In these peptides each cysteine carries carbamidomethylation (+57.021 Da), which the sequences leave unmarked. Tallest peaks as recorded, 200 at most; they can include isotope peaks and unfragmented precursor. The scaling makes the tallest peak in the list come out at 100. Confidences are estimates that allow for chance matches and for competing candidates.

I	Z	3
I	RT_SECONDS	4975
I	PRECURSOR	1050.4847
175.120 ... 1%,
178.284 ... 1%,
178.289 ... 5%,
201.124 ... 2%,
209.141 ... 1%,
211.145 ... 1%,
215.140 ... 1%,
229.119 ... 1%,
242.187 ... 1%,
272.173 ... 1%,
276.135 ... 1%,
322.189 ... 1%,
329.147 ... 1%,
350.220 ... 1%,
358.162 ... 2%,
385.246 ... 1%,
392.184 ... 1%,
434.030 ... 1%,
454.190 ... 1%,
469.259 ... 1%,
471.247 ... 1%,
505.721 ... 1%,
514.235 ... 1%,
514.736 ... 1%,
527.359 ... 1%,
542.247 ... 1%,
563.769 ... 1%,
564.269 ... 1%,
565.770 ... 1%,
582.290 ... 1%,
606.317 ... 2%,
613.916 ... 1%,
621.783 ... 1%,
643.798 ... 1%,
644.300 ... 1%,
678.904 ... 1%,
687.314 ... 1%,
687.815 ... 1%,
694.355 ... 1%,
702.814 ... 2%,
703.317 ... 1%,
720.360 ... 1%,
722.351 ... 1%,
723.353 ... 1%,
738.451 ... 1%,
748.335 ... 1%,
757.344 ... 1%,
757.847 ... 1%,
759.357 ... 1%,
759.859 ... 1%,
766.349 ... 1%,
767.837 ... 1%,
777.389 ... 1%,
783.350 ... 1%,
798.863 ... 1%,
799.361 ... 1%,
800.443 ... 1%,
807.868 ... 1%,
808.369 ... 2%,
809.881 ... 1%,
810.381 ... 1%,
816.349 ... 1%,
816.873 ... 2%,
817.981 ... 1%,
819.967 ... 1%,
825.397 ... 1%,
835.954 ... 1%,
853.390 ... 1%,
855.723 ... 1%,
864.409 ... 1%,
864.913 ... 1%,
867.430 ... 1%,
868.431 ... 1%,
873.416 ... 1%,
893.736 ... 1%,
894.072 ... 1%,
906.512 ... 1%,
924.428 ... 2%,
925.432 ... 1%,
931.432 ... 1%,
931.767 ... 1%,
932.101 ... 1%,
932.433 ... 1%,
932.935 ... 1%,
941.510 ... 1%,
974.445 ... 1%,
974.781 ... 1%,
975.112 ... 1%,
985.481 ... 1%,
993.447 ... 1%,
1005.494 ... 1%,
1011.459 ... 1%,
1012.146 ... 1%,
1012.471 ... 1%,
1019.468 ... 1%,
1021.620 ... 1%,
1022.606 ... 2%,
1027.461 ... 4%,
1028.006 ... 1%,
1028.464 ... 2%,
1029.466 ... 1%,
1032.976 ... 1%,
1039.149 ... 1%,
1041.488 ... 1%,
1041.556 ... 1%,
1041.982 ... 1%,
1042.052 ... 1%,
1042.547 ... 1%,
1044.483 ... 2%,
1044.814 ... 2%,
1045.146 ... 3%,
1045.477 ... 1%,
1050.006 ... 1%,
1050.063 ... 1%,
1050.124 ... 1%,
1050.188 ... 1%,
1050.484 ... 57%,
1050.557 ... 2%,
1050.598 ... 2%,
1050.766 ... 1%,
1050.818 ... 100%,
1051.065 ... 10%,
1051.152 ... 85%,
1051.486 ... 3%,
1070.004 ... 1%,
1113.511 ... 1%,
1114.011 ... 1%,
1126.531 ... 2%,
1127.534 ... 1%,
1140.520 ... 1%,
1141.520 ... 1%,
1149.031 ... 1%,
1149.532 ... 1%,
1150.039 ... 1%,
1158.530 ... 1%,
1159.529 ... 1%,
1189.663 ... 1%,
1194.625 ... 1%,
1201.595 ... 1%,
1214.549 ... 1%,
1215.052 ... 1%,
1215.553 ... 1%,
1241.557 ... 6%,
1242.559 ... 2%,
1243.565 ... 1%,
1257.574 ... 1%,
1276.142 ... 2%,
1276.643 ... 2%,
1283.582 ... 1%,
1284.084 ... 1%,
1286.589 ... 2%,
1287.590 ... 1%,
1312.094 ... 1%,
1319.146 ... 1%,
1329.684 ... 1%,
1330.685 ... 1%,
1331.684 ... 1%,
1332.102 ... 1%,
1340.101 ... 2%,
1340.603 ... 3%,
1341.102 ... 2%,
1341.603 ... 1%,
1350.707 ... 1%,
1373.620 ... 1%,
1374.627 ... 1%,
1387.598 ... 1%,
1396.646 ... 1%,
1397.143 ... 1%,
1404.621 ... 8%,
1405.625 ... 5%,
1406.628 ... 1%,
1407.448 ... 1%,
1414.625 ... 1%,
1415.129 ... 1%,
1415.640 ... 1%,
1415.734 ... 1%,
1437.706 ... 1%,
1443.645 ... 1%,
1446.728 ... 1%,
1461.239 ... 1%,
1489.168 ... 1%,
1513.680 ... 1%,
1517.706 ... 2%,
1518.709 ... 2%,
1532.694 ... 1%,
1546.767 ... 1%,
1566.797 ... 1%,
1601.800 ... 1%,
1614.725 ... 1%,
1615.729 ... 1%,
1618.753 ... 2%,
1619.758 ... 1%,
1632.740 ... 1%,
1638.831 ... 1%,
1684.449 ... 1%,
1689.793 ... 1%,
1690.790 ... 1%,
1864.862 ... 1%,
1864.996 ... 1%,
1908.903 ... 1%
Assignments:
m/z 175.120: y1
m/z 322.189: y2
m/z 469.259: y3
m/z 606.317: y4
m/z 720.360: y5
m/z 867.430: y6
m/z 1027.461: y7
m/z 514.235: y7(2+)
m/z 1126.531: y8
m/z 563.769: y8(2+)
m/z 1241.557: y9
m/z 1404.621: y10
m/z 702.814: y10(2+)
m/z 1517.706: y11
m/z 759.357: y11(2+)
m/z 1618.753: y12
m/z 809.881: y12(2+)
m/z 1689.793: y13
m/z 1070.004: y17(2+)
m/z 1113.511: y18(2+)
m/z 1149.031: y19(2+)
m/z 1214.549: y20(2+)
m/z 1340.101: y23(2+)
m/z 1396.646: y24(2+)
m/z 931.432: y24(3+)
m/z 974.445: y25(3+)
m/z 1012.146: y26(3+)
m/z 229.119: b2
m/z 358.162: b3
m/z 471.247: b4
m/z 722.351: b7
m/z 853.390: b8
m/z 924.428: b9
m/z 1011.459: b10
m/z 1158.530: b11
m/z 1286.589: b12
m/z 643.798: b12(2+)
m/z 1373.620: b13
m/z 687.314: b13(2+)
m/z 766.349: b15(2+)
m/z 1632.740: b16
m/z 816.873: b16(2+)
m/z 873.416: b17(2+)
m/z 1908.903: b18
m/z 1414.625: b25(2+)
m/z 505.721: y7-17(2+)
m/z 1387.598: y10-17
m/z 993.447: b10-18
m/z 1140.520: b11-18
m/z 1513.680: b15-18
m/z 757.344: b15-18(2+)
m/z 1614.725: b16-18
m/z 807.868: b16-18(2+)
m/z 864.409: b17-18(2+)
m/z 1332.102: b24-18(2+)
m/z 201.124: a2
m/z 694.355: a7
m/z 825.397: a8
m/z 1044.483: precursor-18(3+)
m/z 1050.484: precursor(3+)
m/z 215.140: TI internal
m/z 276.135: FQ internal
m/z 392.184: IYD internal
m/z 514.736: y7(2+) M+1
m/z 564.269: y8(2+) M+1
m/z 644.300: b12(2+) M+1
m/z 687.815: b13(2+) M+1
m/z 703.317: y10(2+) M+1
m/z 723.353: b7 M+1
m/z 757.847: b15-18(2+) M+1
m/z 759.859: y11(2+) M+1
m/z 808.369: b16-18(2+) M+1
m/z 810.381: y12(2+) M+1
m/z 864.913: b17-18(2+) M+1
m/z 868.431: y6 M+1
m/z 925.432: b9 M+1
m/z 931.767: y24(3+) M+1
m/z 932.101: y24(3+) M+2
m/z 932.433: y24(3+) M+3
m/z 974.781: y25(3+) M+1
m/z 975.112: y25(3+) M+2
m/z 1012.471: b10 M+1
m/z 1028.464: y7 M+1
m/z 1029.466: y7 M+2
m/z 1044.814: precursor-18(3+) M+1
m/z 1045.146: precursor-18(3+) M+2
m/z 1045.477: precursor-18(3+) M+3
m/z 1114.011: y18(2+) M+1
m/z 1127.534: y8 M+1
m/z 1141.520: b11-18 M+1
m/z 1149.532: y19(2+) M+1
m/z 1150.039: y19(2+) M+2
m/z 1159.529: b11 M+1
m/z 1215.052: y20(2+) M+1
m/z 1215.553: y20(2+) M+2
m/z 1242.559: y9 M+1
m/z 1243.565: y9 M+2
m/z 1287.590: b12 M+1
m/z 1340.603: y23(2+) M+1
m/z 1341.102: y23(2+) M+2
m/z 1341.603: y23(2+) M+3
m/z 1374.627: b13 M+1
m/z 1397.143: y24(2+) M+1
m/z 1405.625: y10 M+1
m/z 1406.628: y10 M+2
m/z 1415.129: b25(2+) M+1
m/z 1415.640: b25(2+) M+2
m/z 1518.709: y11 M+1
m/z 1615.729: b16-18 M+1
m/z 1619.758: y12 M+1
m/z 1690.790: y13 M+1
Peptide call: DLELGGHMASFQSSATIYDVCFNHFFR
Reliability: 0.99
Runners-up: -
PTMs: only the fixed ones
Molecular formula: C141H201N37O42S2
Precursor mass error: +4.8 ppm
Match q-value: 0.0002
Species: Escherichia coli
Measured neutral mass: 3148.432 Da
Residues the ladder does not order: G5-H7

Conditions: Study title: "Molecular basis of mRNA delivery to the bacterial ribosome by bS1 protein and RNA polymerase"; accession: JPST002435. Species sampled: Escherichia coli. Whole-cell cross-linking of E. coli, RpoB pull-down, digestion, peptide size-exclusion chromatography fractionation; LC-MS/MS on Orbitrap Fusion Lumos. Conditions of this sample: fraction: peptide SEC fraction 8. The digesting enzyme was trypsin. Peptides were fragmented with HCD and the spectra were recorded on Orbitrap Fusion Lumos.